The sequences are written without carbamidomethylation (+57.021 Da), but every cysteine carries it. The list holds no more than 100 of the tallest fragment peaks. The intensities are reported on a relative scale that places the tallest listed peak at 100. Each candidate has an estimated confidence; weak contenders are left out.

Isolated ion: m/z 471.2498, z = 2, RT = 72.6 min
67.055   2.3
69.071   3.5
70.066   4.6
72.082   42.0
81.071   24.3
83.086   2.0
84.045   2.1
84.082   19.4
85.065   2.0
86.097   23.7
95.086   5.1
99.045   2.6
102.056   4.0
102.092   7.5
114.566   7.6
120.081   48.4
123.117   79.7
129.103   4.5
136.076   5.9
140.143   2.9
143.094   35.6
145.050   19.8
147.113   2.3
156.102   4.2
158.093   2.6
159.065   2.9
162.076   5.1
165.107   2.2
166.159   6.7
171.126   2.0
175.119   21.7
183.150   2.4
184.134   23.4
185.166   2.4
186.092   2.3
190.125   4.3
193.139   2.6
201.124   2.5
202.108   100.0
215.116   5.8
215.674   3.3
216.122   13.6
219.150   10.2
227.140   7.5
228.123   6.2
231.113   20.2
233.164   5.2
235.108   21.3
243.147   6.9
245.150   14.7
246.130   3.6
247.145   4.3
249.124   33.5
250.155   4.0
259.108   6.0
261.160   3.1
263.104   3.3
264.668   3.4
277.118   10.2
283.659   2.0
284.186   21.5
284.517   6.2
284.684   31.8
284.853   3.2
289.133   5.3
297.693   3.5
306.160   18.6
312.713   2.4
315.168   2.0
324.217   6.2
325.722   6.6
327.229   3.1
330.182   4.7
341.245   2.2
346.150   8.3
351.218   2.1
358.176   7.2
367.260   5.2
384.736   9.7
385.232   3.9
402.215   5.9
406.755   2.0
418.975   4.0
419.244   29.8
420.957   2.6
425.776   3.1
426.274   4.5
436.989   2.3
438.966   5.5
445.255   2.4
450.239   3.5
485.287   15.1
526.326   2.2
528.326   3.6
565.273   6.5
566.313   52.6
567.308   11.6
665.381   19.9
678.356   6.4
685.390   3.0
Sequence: EFVFLMR
Est. probability: 98%
PTMs: none
Molecular formula: C45H68N10O10S
Mass error: +1.0 ppm
Intensity explained: 31%
Bond coverage: 5 of 6
Precursor neutral mass: 940.485 Da
Annotation: immonium V = 72.082, immonium E-H2O = 84.045, immonium L/I = 86.097, a1 = 102.056, immonium F = 120.081, y1-NH3 = 158.093, y1 = 175.119, a2 = 249.124, b2-H2O = 259.108, b2 = 277.118, y4++ = 283.659, y2-NH3 = 289.133, y2 = 306.160, b3-H2O = 358.176, y3-NH3 = 402.215, y3 = 419.244, y4 = 566.313, y5 = 665.381

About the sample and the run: organism=Ectocarpus siliculosus. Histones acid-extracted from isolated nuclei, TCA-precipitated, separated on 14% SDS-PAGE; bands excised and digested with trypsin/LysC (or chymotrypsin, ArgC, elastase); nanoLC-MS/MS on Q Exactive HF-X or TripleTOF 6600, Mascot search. Conditions of this sample: strain: Ec32; material: histones from isolated nuclei; extract: acid-extracted histones, SDS-PAGE gel band, protease digest. Protease: trypsin. Instrument = Q Exactive HF-X; fragmentation = HCD.